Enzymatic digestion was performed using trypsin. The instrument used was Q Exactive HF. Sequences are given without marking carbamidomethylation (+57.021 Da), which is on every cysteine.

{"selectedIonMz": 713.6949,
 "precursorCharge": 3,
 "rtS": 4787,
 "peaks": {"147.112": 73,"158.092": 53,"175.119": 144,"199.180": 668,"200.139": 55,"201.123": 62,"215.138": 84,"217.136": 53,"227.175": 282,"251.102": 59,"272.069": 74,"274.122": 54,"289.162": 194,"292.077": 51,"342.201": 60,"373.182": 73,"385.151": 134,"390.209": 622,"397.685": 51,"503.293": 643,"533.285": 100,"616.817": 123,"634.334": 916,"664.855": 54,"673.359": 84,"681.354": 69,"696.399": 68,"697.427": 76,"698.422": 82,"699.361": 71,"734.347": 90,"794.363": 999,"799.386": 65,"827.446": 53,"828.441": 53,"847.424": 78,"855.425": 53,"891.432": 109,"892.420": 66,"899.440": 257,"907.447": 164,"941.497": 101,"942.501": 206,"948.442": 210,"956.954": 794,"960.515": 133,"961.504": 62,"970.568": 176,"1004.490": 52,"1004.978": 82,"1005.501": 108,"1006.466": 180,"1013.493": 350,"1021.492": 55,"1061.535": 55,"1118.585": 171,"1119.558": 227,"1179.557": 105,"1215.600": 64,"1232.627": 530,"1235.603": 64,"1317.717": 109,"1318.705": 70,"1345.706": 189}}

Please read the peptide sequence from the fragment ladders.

The neutral mass calculated from the precursor m/z 713.6949 and charge 3+ is 2138.063 Da.

Start at 19.018 (water plus a proton) and follow the y series from the C-terminus:
y1 175.119: +156.101 = R
y? 289.162: +114.043 = perhaps N, or G + G
y? 390.209: +101.047 = T
y? 503.293: +113.084 = L/I
y? 634.334: +131.041 = M
y? 794.363: +160.029 = C(+57.02)
y? 907.447: +113.084 = L/I
y? 1021.492: +114.045 = N
y? 1179.557: +158.065 = a gap (could be A + S, or G + T, in either order)
Delta (MH+ - last y): 959.51 = an unresolved gap

b series, N-terminal end first, starting from the mass of a proton (1.007):
b2 227.175: +226.168 = perhaps L/I + L/I
b3 342.201: +115.026 = D
b? 698.422: +356.221 = an unresolved gap
b? 960.515: +262.093 = a gap (could be D + F, or M + M, in either order)
b? 1118.585: +158.070 = a gap (could be A + S, or G + T, in either order)
b? 1232.627: +114.042 = N
b? 1345.706: +113.079 = L/I

So far the sequence reads (226.168 Da)D(356.221 Da)(262.093 Da)(158.070 Da)NLCMLT(114.043 Da)R, with masses in place of the unread parts. I and L are not distinguished.

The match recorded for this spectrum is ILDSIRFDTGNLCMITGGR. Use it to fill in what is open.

- IL: calculated 226.168, observed 226.168
- SIR: calculated 356.217, observed 356.221
- FD: calculated 262.095, observed 262.093
- TG: calculated 158.069, observed 158.070
- GG: calculated 114.043, observed 114.043
The peptide's calculated mass is 2138.061 Da.

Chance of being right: 99%
Peak labels: 158.092 is y1-NH3, 175.119 is y1, 199.180 is a2, 201.123 is int. SI, 215.138 is int. IT, 227.175 is b2, 274.122 is int. LC, 289.162 is y3, 292.077 is int. CM, 342.201 is b3, 373.182 is y4-NH3, 390.209 is y4, 397.685 is y7++, 503.293 is y5, 616.817 is b11++, 634.334 is y6, 673.359 is b12++, 698.422 is b6, 794.363 is y7, 799.386 is y14++, 899.440 is y16++, 907.447 is y8, 942.501 is b8-H2O, 948.442 is y17-NH3++, 956.954 is y17++, 960.515 is b8, 1004.490 is y18-H2O++, 1004.978 is y18-NH3++, 1013.493 is y18++, 1021.492 is y9, 1118.585 is b10, 1179.557 is y11, 1215.600 is b11-NH3, 1232.627 is b11, 1317.717 is a12, 1345.706 is b12